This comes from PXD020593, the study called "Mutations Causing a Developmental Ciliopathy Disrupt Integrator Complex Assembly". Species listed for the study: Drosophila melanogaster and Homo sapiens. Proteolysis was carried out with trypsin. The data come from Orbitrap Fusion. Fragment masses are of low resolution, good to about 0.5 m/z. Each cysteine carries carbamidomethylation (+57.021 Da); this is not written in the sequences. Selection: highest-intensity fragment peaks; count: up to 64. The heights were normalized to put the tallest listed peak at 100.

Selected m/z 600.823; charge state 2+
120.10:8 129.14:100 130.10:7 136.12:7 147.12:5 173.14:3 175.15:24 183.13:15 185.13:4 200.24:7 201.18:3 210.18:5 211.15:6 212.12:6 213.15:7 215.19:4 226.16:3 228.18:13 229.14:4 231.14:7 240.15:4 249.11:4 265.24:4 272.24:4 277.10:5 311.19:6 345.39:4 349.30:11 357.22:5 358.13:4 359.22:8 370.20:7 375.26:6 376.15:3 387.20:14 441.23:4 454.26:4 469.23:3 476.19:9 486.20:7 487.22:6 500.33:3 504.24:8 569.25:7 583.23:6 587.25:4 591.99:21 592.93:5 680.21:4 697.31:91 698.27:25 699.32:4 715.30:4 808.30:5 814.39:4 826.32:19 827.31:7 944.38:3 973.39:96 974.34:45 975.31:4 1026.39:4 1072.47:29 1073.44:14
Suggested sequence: KVFEPNVPDR - almost certain, 99%
Mods: none | Explained intensity: 61% | Cleavages seen: 7 of 9 | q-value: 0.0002 | From protein: Integrator complex subunit 10 (IntS10, Q9VZM7) | Precursor neutral mass: 1199.631 Da | Order taken from the database: P5-N6, P8-D9
Explained peaks: y1 at 175.15 | y3 at 387.20 | y6 at 697.31 | y6²⁺ at 349.30 | y7 at 826.32 | y8 at 973.39 | y9 at 1072.47 | b2 at 228.18 | b3 at 375.26 | b4 at 504.24 | b6 at 715.30 | b7 at 814.39 | b9 at 1026.39 | y3-NH3 at 370.20 | y4-NH3 at 469.23 | y6-NH3 at 680.21 | y7-H2O at 808.30 | b2-H2O at 210.18 | b2-NH3 at 211.15 | b3-H2O at 357.22 | a2 at 200.24 | a4 at 476.19 | precursor-H2O²⁺ at 591.99 | immonium F at 120.10 | y7 13C at 827.31 | y8 13C at 974.34 | y9 13C at 1073.44